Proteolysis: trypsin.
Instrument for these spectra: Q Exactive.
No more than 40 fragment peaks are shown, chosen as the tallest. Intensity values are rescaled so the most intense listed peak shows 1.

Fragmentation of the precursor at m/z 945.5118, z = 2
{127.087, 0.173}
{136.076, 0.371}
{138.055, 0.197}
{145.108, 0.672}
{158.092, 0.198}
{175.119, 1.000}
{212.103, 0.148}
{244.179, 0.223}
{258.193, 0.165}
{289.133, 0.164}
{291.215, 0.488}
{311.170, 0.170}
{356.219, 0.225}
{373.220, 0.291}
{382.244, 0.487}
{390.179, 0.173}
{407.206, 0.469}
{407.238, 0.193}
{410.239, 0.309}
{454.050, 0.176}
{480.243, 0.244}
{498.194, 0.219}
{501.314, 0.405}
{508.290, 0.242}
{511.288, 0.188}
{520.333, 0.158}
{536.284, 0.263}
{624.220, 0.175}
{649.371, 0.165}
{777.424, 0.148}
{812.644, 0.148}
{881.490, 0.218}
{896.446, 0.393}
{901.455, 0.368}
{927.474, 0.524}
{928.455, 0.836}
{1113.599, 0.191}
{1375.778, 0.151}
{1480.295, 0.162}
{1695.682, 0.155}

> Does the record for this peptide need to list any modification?
Yes, the following: an iTRAQ 4-plex tag on the N-terminus.

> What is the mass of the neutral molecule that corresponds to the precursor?
1889.009 Da, which is the difference m/z − 1.00728 multiplied by 2.

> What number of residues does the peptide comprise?
Residue count: 15.

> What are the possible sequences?
1) (itraq4)-VYLEQNLAAQDNVLR | 99%

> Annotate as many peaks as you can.
175.119: y1
145.108: intact tag
501.314: y4
136.076: immonium Y
244.179: b1
158.092: y1-NH3
407.238: b2
1113.599: y10
649.371: b4
520.333: b3
777.424: b5